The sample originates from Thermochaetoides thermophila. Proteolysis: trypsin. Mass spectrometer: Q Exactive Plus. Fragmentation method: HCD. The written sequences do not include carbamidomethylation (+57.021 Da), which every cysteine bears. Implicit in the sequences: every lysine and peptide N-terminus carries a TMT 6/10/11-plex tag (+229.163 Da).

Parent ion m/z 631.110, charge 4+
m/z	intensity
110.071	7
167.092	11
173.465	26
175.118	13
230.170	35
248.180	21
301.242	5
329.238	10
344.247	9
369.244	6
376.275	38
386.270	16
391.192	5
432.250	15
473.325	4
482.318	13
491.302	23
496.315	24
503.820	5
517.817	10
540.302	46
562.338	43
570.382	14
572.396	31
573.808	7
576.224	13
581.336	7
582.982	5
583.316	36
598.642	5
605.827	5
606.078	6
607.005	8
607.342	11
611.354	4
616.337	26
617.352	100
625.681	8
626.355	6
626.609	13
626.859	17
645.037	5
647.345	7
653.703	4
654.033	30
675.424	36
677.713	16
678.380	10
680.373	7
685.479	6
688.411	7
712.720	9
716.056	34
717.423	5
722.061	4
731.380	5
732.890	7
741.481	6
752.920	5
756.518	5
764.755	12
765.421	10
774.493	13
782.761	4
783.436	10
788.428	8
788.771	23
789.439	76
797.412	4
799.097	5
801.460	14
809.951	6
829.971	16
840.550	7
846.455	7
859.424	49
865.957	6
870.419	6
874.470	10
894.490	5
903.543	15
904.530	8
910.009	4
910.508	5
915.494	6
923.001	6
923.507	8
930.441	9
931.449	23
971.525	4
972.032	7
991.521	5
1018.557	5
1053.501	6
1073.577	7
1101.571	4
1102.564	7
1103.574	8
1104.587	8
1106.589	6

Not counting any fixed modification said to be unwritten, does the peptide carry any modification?
None to report.

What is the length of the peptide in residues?
17 residues long.

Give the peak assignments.
230.170 is intact tag | 376.275 is y(1) | 386.270 is b(1) | 432.250 is b(6)^2+ | 491.302 is y(2) | 540.302 is b(11)^3+ | 562.338 is y(3) | 573.808 is b(9)^2+ | 583.316 is b(12)^3+ | 616.337 is b(13)^3+ | 626.609 is parent-18^4+ | 626.859 is parent-17^4+ | 654.033 is b(14)^3+ | 675.424 is y(4) | 677.713 is b(15)^3+ | 680.373 is y(15)^3+ | 688.411 is y(8)^2+ | 712.720 is y(16)^3+ | 716.056 is b(16)^3+ | 717.423 is b(5)-17 | 731.380 is internal EKDE | 774.493 is y(5) | 801.460 is y(10)^2+ | 809.951 is b(11)^2+ | 829.971 is y(11)^2+ | 865.957 is b(12)-17^2+ | 874.470 is b(12)^2+ | 894.490 is y(12)^2+ | 915.494 is b(13)-17^2+ | 923.001 is y(13)^2+ | 923.507 is y(13)^2+ isotope | 971.525 is y(14)^2+ | 972.032 is b(14)-17^2+ | 1018.557 is y(7) | 1073.577 is b(16)^2+

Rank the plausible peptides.
RPPPGEGPEKDEVLADK
Confidence: 0.99

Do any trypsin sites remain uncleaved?
1 missed: after K10.

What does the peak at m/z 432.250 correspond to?
The signal at m/z 432.250 corresponds to b(6)^2+, namely the first 6 residues (RPPPGE), charge 2+.

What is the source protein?
Glycosyl transferase CAP10 domain-containing protein (CTHT_0049090, G0SB68, Chaetomium thermophilum), residues 217 to 233.